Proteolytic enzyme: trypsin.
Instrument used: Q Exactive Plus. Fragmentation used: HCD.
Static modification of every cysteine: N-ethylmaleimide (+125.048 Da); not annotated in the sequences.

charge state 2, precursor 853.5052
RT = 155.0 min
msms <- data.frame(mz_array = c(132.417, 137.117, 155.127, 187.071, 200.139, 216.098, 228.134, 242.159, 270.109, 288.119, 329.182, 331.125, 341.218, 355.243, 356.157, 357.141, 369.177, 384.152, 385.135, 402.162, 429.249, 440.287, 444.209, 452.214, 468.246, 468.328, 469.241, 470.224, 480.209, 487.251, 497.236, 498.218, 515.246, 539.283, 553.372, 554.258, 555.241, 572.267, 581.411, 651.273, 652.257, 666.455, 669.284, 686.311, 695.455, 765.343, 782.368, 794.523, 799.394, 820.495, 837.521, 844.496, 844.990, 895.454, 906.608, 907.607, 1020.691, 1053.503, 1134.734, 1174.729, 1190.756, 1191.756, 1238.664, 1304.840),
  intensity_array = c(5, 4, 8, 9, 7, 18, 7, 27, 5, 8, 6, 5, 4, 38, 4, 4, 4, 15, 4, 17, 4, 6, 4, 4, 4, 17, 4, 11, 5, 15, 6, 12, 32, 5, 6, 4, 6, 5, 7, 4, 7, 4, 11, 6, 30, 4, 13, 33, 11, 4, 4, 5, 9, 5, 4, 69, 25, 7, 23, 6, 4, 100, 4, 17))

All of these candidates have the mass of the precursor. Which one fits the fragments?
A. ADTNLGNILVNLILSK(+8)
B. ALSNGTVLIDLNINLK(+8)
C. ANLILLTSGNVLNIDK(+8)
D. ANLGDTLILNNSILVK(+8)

The answer is A.

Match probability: 99%
Explained peaks: y1-H2O at 137.117; y1 at 155.127; b2 at 187.071; internal NL-CO at 200.139; internal TN at 216.098; internal NL at 228.134; y2 at 242.159; b3-H2O at 270.109; b3 at 288.119; internal TNL at 329.182; internal DTN at 331.125; internal NIL at 341.218; y3 at 355.243; b4-H2O at 384.152; b4-NH3 at 385.135; b4 at 402.162; internal NILV at 440.287; internal DTNL at 444.209; y4 at 468.328; a5 at 487.251; b5-H2O at 497.236; b5-NH3 at 498.218; b5 at 515.246; b6-H2O at 554.258; b6-NH3 at 555.241; b6 at 572.267; y5 at 581.411; b7-NH3 at 669.284; b7 at 686.311; y6 at 695.455; b8-NH3 at 782.368; y7 at 794.523; b8 at 799.394; p-H2O^2+ at 844.496; p-NH3^2+ at 844.990; b9-NH3 at 895.454; y8 at 907.607; y9 at 1020.691; y10 at 1134.734; y11-NH3 at 1174.729; y11 at 1191.756; b12 at 1238.664; y12 at 1304.840